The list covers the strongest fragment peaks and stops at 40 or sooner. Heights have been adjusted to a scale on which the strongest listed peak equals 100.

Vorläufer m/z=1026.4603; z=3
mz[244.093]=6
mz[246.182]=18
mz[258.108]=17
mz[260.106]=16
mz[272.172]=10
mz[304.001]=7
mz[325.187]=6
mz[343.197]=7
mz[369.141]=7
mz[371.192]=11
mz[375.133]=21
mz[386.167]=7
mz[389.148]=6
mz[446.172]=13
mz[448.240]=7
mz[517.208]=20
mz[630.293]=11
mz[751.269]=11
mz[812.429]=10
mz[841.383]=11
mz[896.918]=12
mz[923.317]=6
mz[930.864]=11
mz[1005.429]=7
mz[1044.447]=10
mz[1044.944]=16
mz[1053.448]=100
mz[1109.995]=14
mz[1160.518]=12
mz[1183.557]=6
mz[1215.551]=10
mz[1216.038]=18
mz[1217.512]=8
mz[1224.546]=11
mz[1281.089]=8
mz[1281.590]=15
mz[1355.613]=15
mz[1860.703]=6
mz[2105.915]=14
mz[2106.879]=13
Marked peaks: [(246.182, "y2+"), (448.240, "y4+"), (812.429, "y7+"), (1183.557, "y10+"), (1355.613, "y12+"), (2105.915, "y19+"), (1053.448, "y19++"), (1109.995, "y20++"), (1160.518, "y21++"), (1224.546, "y22++"), (1281.089, "y23++"), (260.106, "b2+"), (375.133, "b3+"), (446.172, "b4+"), (517.208, "b5+"), (630.293, "b6+"), (343.197, "y3-H2O+"), (1281.590, "y11-NH3+"), (1044.447, "y19-H2O++"), (1044.944, "y19-NH3++"), (1215.551, "y22-H2O++"), (1216.038, "y22-NH3++"), (841.383, "b8-H2O+"), (244.093, "internal QD"), (258.108, "internal DAA"), (371.192, "internal DAAI"), (386.167, "internal QDAA")]
Best hit: MQDAAIQTIPSC(cam)GSFDGDQQDHNLSDVK - high, 90%
PTMs: carbamidomethylation on C12; Molecular formula: C126H197N37O49S2; Calculated mass: 3076.3502 Da; Precursor mass error: +2.9 ppm; Bonds covered: 13 of 27; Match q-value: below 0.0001; Organism: Bos taurus

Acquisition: The material is from Bos taurus. The sample: material: testes parenchyma. The sample was digested using trypsin. Spectra were acquired by HCD fragmentation; the instrument was Q Exactive.